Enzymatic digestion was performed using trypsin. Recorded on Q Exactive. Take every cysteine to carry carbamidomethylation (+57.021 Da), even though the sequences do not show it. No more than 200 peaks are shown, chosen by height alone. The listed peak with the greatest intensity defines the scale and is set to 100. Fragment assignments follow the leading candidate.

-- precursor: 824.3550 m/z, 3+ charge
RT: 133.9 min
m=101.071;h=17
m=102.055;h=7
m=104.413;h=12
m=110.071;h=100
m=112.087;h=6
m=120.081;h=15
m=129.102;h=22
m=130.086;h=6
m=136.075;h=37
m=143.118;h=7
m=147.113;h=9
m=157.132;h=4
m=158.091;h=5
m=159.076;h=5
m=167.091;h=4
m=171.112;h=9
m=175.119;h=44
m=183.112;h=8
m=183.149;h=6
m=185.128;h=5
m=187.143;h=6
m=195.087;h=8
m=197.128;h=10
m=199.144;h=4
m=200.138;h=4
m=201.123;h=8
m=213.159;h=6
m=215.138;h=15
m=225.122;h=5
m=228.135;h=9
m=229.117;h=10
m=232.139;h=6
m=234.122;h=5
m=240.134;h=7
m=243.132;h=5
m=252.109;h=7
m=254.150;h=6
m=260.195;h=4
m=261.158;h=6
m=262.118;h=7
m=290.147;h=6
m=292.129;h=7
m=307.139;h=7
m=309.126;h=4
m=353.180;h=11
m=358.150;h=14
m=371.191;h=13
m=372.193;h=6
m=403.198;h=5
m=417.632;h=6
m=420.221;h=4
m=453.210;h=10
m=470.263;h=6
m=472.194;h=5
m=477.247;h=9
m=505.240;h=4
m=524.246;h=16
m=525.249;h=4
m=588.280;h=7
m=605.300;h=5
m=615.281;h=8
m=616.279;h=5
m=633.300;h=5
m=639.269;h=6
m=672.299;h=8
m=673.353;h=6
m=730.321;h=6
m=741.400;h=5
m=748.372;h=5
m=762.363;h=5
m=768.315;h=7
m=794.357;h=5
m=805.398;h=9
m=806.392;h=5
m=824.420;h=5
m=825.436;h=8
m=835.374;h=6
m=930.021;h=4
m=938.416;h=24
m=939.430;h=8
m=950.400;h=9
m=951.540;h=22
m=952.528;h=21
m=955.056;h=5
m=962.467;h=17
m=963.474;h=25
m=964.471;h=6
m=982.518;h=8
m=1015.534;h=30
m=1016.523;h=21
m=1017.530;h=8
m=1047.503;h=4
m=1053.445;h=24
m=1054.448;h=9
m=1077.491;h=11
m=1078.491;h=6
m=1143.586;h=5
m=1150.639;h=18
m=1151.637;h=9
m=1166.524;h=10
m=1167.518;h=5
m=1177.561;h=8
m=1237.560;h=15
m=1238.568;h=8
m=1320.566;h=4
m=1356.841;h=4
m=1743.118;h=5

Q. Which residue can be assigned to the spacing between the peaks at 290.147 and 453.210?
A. Between the peaks lies a gap of 163.063, matching tyrosine (Y), for which the residue mass is 163.063.

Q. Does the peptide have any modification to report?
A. Modified: yes (oxidation on M10).

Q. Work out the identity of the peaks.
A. y1 +R at 175.119 | y2 +D at 290.147 | y3 +Y at 453.210 | y4 +A at 524.246 | y5 +D at 639.269 | y6 +E at 768.315 | y8 +GL at 938.416 | y9 +D at 1053.445 | y10 +L at 1166.524 | y11 +A at 1237.560 | b3 +YGH at 358.150 | b4 +N at 472.194 | b6 +TV at 672.299 | b7 +Y at 835.374 | b8 +D at 950.400 | y1-NH3 at 158.091 | E immonium at 102.055 | H immonium at 110.071 | R-NH3 immonium at 112.087 | Y immonium at 136.075 | y4 13C at 525.249 | y9 13C at 1054.448 | y10 13C at 1167.518 | y11 13C at 1238.568

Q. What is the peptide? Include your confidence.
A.
1) YGHNTVYDHM(+15.99)ALDGLEDAYDR, probability 99%

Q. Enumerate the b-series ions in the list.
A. b3, b4, b6, b7 and b8.